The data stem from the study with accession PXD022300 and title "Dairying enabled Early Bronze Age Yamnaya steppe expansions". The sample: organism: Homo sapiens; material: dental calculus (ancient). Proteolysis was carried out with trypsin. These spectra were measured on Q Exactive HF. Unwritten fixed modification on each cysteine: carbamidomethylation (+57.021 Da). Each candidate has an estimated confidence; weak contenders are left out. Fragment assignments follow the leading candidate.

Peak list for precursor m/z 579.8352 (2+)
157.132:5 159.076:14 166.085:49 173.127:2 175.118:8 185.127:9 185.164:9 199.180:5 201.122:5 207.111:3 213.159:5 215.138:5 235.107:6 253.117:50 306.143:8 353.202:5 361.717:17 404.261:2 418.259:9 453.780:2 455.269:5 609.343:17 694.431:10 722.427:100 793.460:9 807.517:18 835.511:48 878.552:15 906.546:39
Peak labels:
157.132: a2+
159.076: int. AS
166.085: y1+
185.127: b2+
235.107: y2-H2O+
253.117: y2+
306.143: y3-H2O+
353.202: b7-NH3++
361.717: b7++
418.259: b8++
453.780: b9++
455.269: b4+
609.343: b6+
694.431: a7+
722.427: b7+
807.517: a8+
835.511: b8+
878.552: a9+
906.546: b9+
Proposed sequence: LARNPGLIASF, secure
Elemental formula: C53H87N15O14
Calculated mass: 1157.6557 Da
Precursor error: +0.1 ppm
Backbone bonds with an ion: 7 of 10
Observed mass: 1157.656 Da
Termini: one end was not made by the enzyme
Stretches of unproven order: L1-A2, R3-N4, P5-G6